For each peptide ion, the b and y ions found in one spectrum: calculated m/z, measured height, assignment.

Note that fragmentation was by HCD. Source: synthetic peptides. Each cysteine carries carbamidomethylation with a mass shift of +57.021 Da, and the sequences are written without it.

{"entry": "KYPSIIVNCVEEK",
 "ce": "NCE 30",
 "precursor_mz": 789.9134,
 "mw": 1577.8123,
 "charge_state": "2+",
 "peak_mz": [147.113, 276.155, 292.166, 589.334, 644.334, 664.297, 725.866, 778.340, 877.408, 990.492, 1103.577, 1190.609, 1287.661, 1450.725],
 "abundance": [16, 13, 35, 4, 54, 5, 21, 30, 39, 41, 15, 14, 100, 5],
 "label": ["y1", "y2", "b2", "b5", "y11(2+)", "y5", "y12(2+)", "y6", "y7", "y8", "y9", "y10", "y11", "y12"]}

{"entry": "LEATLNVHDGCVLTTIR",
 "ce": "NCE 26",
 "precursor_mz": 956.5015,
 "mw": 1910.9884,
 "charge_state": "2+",
 "peak_mz": [175.119, 314.171, 415.219, 490.298, 603.382, 642.346, 692.854, 702.451, 741.414, 749.396, 799.920, 835.438, 878.473, 919.503, 993.500, 1034.530, 1171.589, 1270.657, 1384.700],
 "abundance": [23, 8, 10, 20, 11, 7, 21, 6, 29, 38, 29, 61, 23, 36, 23, 48, 100, 26, 36],
 "label": ["y1", "b3", "b4", "y4", "y5", "b6", "y12(2+)", "y6", "b7", "y13(2+)", "y14(2+)", "y15(2+)", "b8", "y8", "b9", "y9", "y10", "y11", "y12"]}

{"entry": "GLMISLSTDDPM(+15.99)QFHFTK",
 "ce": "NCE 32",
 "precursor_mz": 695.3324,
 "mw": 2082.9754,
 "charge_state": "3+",
 "peak_mz": [147.113, 171.113, 248.160, 302.153, 395.229, 415.237, 502.269, 526.255, 532.288, 583.769, 641.282, 679.356, 691.806, 735.322, 791.864, 807.415, 835.380, 891.922, 954.450, 957.442, 1033.487, 1051.503, 1166.530, 1281.557, 1382.604, 1469.637, 1669.753],
 "abundance": [26, 49, 36, 100, 42, 7, 8, 80, 38, 19, 9, 23, 21, 48, 16, 13, 34, 12, 6, 4, 5, 71, 15, 16, 11, 15, 3],
 "label": ["y1", "b2", "y2", "b3", "y3", "b4", "b5", "y8(2+)", "y4", "y9(2+)", "y10(2+)", "y5", "y11(2+)", "y12(2+)", "y13(2+)", "y6", "y14(2+)", "y15(2+)", "y7", "y16(2+)", "b10", "y8", "y9", "y10", "y11", "y12", "y14"]}

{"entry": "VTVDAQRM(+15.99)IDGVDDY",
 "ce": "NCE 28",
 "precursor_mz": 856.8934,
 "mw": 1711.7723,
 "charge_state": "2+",
 "peak_mz": [182.081, 201.123, 297.108, 300.192, 385.711, 412.135, 415.219, 459.229, 486.256, 511.203, 515.771, 568.225, 573.285, 601.795, 614.314, 651.330, 683.252, 708.843, 756.835, 766.357, 770.416, 796.336, 917.451, 943.371, 1030.535, 1099.472, 1145.562, 1202.583, 1227.531, 1298.568, 1301.652, 1413.595, 1416.679, 1512.663, 1531.706, 1613.711],
 "abundance": [100, 89, 61, 3, 5, 58, 26, 18, 10, 10, 5, 15, 27, 55, 7, 11, 21, 12, 4, 17, 27, 5, 29, 2, 90, 21, 77, 47, 12, 16, 73, 25, 16, 12, 8, 4],
 "label": ["y1", "b2", "y2", "b3", "b7(2+)", "y3", "b4", "b8(2+)", "b5", "y4", "b9(2+)", "y5", "b10(2+)", "b11(2+)", "b6", "b12(2+)", "y6", "b13(2+)", "y13(2+)", "b14(2+)", "b7", "y7", "b8", "y8", "b9", "y9", "b10", "b11", "y10", "y11", "b12", "y12", "b13", "y13", "b14", "y14"]}

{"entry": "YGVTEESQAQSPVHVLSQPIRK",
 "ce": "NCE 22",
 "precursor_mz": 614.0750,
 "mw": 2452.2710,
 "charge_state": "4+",
 "peak_mz": [147.113, 221.092, 257.179, 320.160, 364.724, 421.208, 421.266, 425.263, 454.273, 496.960, 513.351, 520.639, 550.251, 563.325, 588.864, 592.336, 635.350, 637.391, 678.364, 679.293, 680.907, 712.047, 728.441, 744.936, 745.069, 764.077, 766.325, 780.454, 806.884, 844.484, 863.426, 888.000, 894.384, 952.521, 965.421, 1017.042, 1093.480],
 "abundance": [2, 37, 7, 31, 1, 13, 1, 6, 6, 10, 17, 18, 14, 8, 2, 28, 23, 51, 24, 17, 83, 100, 6, 61, 20, 24, 11, 74, 4, 9, 3, 11, 14, 7, 5, 1, 2],
 "label": ["y1", "b2", "y4(2+)", "b3", "y6(2+)", "b4", "y7(2+)", "y11(3+)", "y12(3+)", "y13(3+)", "y4", "y14(3+)", "b5", "y15(3+)", "y10(2+)", "y16(3+)", "y17(3+)", "y11(2+)", "y18(3+)", "b6", "y12(2+)", "y19(3+)", "y6", "y13(2+)", "y20(3+)", "y21(3+)", "b7", "y14(2+)", "b15(2+)", "y15(2+)", "b16(2+)", "y16(2+)", "b8", "y17(2+)", "b9", "y18(2+)", "b10"]}

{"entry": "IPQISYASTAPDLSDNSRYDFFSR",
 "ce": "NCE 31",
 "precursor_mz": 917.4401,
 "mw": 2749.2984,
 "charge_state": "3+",
 "peak_mz": [175.119, 211.144, 262.151, 339.203, 409.219, 452.287, 539.319, 556.288, 596.281, 671.315, 697.310, 702.382, 753.852, 834.378, 859.892, 895.411, 945.935, 989.451, 1024.969, 1098.016, 1106.501, 1150.017, 1191.554, 1206.559, 1270.588, 1319.114, 1506.697],
 "abundance": [15, 10, 3, 61, 6, 10, 3, 51, 33, 3, 5, 5, 55, 4, 26, 16, 22, 48, 50, 6, 36, 100, 11, 44, 20, 3, 3],
 "label": ["y1", "b2", "y2", "b3", "y3", "b4", "b5", "y4", "y9(2+)", "y5", "y11(2+)", "b6", "y12(2+)", "y6", "y14(2+)", "y15(2+)", "y16(2+)", "y17(2+)", "y18(2+)", "b20(2+)", "y19(2+)", "y20(2+)", "y9", "y21(2+)", "y22(2+)", "y23(2+)", "y12"]}

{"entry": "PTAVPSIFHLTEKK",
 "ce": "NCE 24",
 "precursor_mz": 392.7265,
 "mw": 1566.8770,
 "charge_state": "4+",
 "peak_mz": [147.113, 199.108, 270.145, 275.208, 309.695, 369.213, 378.224, 400.564, 451.758, 505.298, 508.300, 532.300, 551.816, 553.298, 600.343, 618.382, 755.441],
 "abundance": [53, 16, 53, 21, 6, 100, 32, 46, 73, 29, 27, 51, 68, 9, 31, 22, 9],
 "label": ["y1", "b2", "b3", "y2", "y5(2+)", "b4", "y6(2+)", "y10(3+)", "y7(2+)", "y4", "y8(2+)", "b10(2+)", "y9(2+)", "b6", "y10(2+)", "y5", "y6"]}

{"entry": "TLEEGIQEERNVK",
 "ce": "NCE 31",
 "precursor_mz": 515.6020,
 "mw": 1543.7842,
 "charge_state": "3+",
 "peak_mz": [147.113, 215.139, 451.738, 536.791, 593.291, 601.312, 645.368, 665.833, 722.376, 774.410, 902.469],
 "abundance": [19, 23, 6, 23, 3, 36, 4, 100, 14, 6, 9],
 "label": ["y1", "b2", "y7(2+)", "y9(2+)", "b10(2+)", "y10(2+)", "y5", "y11(2+)", "y12(2+)", "y6", "y7"]}

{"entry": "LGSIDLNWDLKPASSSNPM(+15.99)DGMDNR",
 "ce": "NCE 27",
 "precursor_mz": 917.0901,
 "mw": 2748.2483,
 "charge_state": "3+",
 "peak_mz": [171.113, 175.119, 258.145, 289.162, 371.229, 404.189, 476.187, 486.256, 533.208, 535.229, 592.251, 599.340, 707.278, 713.383, 747.801, 811.849, 854.313, 868.391, 899.462, 899.952, 925.904, 951.366, 1014.489, 1018.944, 1065.409, 1075.965, 1079.510, 1127.573, 1132.507, 1152.441, 1190.021, 1239.473, 1246.563, 1255.668, 1290.079, 1318.589, 1326.505, 1423.758, 1494.595, 1798.897],
 "abundance": [17, 12, 30, 41, 5, 5, 100, 22, 9, 3, 42, 9, 19, 6, 41, 20, 8, 30, 10, 9, 28, 78, 15, 36, 11, 79, 5, 12, 24, 5, 68, 6, 11, 9, 5, 14, 7, 3, 25, 6],
 "label": ["b2", "y1", "b3", "y2", "b4", "y3", "y8(2+)", "b5", "y9(2+)", "y4", "y5", "b6", "y6", "b7", "y14(2+)", "y15(2+)", "y7", "y16(2+)", "b8", "b17(2+)", "y17(2+)", "y8", "b9", "y18(2+)", "y9", "y19(2+)", "b20(2+)", "b10", "y20(2+)", "y10", "y21(2+)", "y11", "y22(2+)", "b11", "y23(2+)", "y24(2+)", "y12", "b13", "y14", "b17"]}

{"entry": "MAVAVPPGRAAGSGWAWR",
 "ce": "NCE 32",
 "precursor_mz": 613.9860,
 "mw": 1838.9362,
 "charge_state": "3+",
 "peak_mz": [175.119, 203.085, 302.153, 361.198, 373.190, 472.259, 559.286, 587.797, 636.323, 666.364, 684.850, 734.384, 740.380, 769.902, 819.437, 854.955, 890.427, 961.464],
 "abundance": [7, 16, 16, 2, 16, 2, 1, 1, 7, 1, 100, 19, 1, 29, 13, 6, 1, 1],
 "label": ["y1", "b2", "b3", "y2", "b4", "b5", "y10(2+)", "y11(2+)", "y12(2+)", "b7", "y13(2+)", "y14(2+)", "b16(2+)", "y15(2+)", "y16(2+)", "y17(2+)", "y8", "y9"]}

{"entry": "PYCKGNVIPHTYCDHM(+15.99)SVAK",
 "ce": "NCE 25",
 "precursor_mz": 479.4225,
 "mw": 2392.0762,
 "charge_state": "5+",
 "peak_mz": [147.113, 159.113, 218.150, 261.123, 317.218, 344.676, 360.660, 389.531, 404.250, 409.843, 410.195, 421.154, 423.213, 466.737, 482.205, 487.880, 515.263, 549.249, 551.286, 563.736, 569.254, 583.792, 606.270, 614.260, 614.940, 615.619, 658.317, 692.962, 731.316],
 "abundance": [78, 7, 23, 29, 11, 34, 10, 76, 45, 34, 27, 17, 52, 35, 59, 65, 37, 22, 45, 42, 27, 26, 20, 100, 20, 26, 13, 16, 70],
 "label": ["y1", "y3(2+)", "y2", "b2", "y3", "y6(2+)", "b6(2+)", "b10(3+)", "y4", "y10(3+)", "b7(2+)", "b3", "b11(3+)", "b8(2+)", "y8(2+)", "y12(3+)", "b9(2+)", "b4", "y5", "y9(2+)", "b14(3+)", "b10(2+)", "b5", "y10(2+)", "b15(3+)", "y16(3+)", "y17(3+)", "b17(3+)", "y12(2+)"]}

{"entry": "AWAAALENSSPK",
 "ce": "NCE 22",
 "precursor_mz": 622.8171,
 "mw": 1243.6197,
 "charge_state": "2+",
 "peak_mz": [147.113, 244.166, 258.124, 329.161, 331.198, 387.703, 400.198, 418.230, 423.222, 458.740, 471.235, 494.259, 532.273, 584.319, 587.299, 661.315, 713.362, 774.399, 827.405, 845.436, 914.437, 916.473, 987.511, 1001.469, 1098.521, 1173.590],
 "abundance": [1, 14, 100, 56, 10, 1, 29, 3, 2, 1, 23, 8, 10, 13, 9, 27, 4, 34, 2, 39, 4, 40, 70, 2, 1, 1],
 "label": ["y1", "y2", "b2", "b3", "y3", "y7(2+)", "b4", "y4", "y8(2+)", "y9(2+)", "b5", "y10(2+)", "y5", "b6", "y11(2+)", "y6", "b7", "y7", "b8", "y8", "b9", "y9", "y10", "b10", "b11", "y11"]}

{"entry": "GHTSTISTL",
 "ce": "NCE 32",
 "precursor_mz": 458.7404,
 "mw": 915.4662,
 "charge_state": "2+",
 "peak_mz": [132.102, 195.088, 233.150, 296.135, 320.182, 342.669, 383.167, 430.230, 484.215, 597.299, 684.331],
 "abundance": [100, 69, 82, 43, 5, 2, 14, 1, 54, 31, 18],
 "label": ["y1", "b2", "y2", "b3", "y3", "b7(2+)", "b4", "y8(2+)", "b5", "b6", "b7"]}